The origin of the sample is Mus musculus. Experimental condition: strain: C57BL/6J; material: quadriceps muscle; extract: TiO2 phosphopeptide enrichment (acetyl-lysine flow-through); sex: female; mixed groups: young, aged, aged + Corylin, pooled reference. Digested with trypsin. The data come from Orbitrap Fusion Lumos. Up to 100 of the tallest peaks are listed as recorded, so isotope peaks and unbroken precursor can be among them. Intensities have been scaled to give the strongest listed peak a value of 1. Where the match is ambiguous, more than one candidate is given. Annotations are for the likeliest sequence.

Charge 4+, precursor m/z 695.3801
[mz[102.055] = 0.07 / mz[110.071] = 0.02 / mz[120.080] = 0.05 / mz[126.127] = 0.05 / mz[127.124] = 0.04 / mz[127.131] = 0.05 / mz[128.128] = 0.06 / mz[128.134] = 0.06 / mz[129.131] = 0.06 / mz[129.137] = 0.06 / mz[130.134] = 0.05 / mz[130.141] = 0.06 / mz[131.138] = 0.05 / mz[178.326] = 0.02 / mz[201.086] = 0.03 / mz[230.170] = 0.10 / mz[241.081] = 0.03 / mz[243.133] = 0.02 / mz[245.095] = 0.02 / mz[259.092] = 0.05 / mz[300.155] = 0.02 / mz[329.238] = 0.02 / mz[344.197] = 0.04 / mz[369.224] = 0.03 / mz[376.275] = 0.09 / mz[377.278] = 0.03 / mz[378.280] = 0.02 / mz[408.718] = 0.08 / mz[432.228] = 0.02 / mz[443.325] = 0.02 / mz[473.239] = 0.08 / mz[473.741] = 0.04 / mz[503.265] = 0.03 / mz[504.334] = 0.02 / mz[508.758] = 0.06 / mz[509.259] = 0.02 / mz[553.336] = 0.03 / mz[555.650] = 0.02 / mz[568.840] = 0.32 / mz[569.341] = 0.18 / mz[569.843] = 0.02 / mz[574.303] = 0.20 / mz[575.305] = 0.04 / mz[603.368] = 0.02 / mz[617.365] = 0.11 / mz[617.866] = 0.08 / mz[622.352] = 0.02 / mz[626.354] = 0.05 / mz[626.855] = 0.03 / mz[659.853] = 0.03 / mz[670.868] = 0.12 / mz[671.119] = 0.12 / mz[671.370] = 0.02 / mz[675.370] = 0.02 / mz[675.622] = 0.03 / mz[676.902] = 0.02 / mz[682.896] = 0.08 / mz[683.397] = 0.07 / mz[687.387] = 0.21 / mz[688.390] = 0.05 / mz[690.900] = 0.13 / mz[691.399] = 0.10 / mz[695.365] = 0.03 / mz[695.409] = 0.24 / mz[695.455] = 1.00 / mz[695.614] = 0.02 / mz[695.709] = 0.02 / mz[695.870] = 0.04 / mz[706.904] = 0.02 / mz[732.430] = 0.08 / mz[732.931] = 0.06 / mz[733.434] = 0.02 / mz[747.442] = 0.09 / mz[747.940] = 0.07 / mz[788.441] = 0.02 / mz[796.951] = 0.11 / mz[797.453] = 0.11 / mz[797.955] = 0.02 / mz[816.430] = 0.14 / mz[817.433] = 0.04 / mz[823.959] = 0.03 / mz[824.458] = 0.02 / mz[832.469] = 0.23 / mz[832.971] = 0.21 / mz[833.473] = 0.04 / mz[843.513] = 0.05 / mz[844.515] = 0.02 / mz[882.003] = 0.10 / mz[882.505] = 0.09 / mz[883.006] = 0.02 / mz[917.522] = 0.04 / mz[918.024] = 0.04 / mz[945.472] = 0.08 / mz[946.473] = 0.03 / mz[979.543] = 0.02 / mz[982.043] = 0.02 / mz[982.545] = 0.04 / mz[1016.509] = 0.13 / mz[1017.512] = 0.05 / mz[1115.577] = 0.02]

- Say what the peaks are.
  376.275 → y1
504.334 → y2
843.513 → y5
568.840 → y7++
626.354 → y8++
682.896 → y9++
732.430 → y10++
796.951 → y11++
832.469 → y12++
882.003 → y13++
917.522 → y14++
982.043 → y15++
432.228 → b2
503.265 → b3
574.303 → b4
687.387 → b5
816.430 → b6
945.472 → b7
1016.509 → b8
1115.577 → b9
788.441 → y11-NH3++
823.959 → y12-NH3++
201.086 → internal EA
241.081 → internal EE-H2O
243.133 → internal LE
259.092 → internal EE
300.155 → internal EAV
102.055 → immonium E
110.071 → immonium H
230.170 → intact tag
126.127 → reporter ion
127.124 → reporter ion
127.131 → reporter ion
128.128 → reporter ion
128.134 → reporter ion
129.131 → reporter ion
129.137 → reporter ion
130.134 → reporter ion
130.141 → reporter ion
131.138 → reporter ion
377.278 → y1 M+1
569.341 → y7++ M+1
569.843 → y7++ M+2
575.305 → b4 M+1
626.855 → y8++ M+1
683.397 → y9++ M+1
688.390 → b5 M+1
732.931 → y10++ M+1
733.434 → y10++ M+2
797.453 → y11++ M+1
797.955 → y11++ M+2
817.433 → b6 M+1
824.458 → y12-NH3++ M+1
832.971 → y12++ M+1
833.473 → y12++ M+2
844.515 → y5 M+1
882.505 → y13++ M+1
883.006 → y13++ M+2
918.024 → y14++ M+1
946.473 → b7 M+1
982.545 → y15++ M+1
1017.512 → b8 M+1

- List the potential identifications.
  (+229.16)-SDAALEEAVAEVLDHRPIEQK(+229.16)
Certainty: secure

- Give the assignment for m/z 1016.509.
  Assignment for m/z 1016.509: b8, i.e. the first 8 residues (SDAALEEA), charge 1+.

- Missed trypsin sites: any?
  None present.